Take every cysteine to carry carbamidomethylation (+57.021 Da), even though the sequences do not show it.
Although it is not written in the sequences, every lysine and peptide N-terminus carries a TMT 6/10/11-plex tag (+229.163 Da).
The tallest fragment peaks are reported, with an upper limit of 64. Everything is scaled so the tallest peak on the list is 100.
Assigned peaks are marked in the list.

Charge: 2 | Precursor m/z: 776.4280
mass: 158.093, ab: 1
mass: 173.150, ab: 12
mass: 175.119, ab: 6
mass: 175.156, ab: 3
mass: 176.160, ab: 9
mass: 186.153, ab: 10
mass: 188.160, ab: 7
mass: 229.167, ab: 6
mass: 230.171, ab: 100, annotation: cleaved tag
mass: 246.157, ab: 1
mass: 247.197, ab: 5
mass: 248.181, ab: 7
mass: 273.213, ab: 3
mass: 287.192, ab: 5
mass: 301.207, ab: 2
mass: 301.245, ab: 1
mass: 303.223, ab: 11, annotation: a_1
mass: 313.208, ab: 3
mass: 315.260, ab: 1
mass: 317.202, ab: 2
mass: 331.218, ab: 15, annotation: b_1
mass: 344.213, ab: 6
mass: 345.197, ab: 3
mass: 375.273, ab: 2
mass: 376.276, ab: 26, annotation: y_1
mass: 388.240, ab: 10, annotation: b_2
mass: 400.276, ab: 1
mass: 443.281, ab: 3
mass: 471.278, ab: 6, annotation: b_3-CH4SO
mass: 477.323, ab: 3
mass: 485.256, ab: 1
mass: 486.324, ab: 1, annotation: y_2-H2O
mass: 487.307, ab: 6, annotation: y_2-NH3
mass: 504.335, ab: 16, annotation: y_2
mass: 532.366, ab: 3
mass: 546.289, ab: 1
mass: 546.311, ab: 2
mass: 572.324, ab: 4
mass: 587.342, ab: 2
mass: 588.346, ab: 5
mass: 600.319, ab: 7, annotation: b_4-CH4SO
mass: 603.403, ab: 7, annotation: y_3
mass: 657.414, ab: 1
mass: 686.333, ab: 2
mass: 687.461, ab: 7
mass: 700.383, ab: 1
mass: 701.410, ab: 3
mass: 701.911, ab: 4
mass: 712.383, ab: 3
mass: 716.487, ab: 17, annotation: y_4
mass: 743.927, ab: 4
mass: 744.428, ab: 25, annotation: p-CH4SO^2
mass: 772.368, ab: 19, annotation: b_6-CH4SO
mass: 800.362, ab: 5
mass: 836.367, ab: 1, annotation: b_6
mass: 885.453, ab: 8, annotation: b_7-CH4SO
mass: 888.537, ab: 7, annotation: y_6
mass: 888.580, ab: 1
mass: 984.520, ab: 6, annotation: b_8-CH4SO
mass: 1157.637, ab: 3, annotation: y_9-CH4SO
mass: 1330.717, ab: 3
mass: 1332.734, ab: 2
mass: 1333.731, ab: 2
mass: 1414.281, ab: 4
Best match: TGM(+15.99)EGDLVQK (confidence 0.99)
Modifications: oxidation on M3
Elemental formula: C60[13C]8H116N14[15N]2O22S
Calculated monoisotopic mass: 1550.8380 Da
Precursor mass error: +2.2 ppm
Bond coverage: 7 of 9
From protein: Oxygen-evolving enhancer protein 1 of photosystem II (PSBO_2, R1D369)
Taxon: Emiliania huxleyi
Neutral mass: 1550.841 Da
Peptide ends: one end was not made by the enzyme

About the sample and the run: organism=Emiliania huxleyi. Digestion: trypsin. Fragmentation by HCD; spectra measured on Q Exactive HF.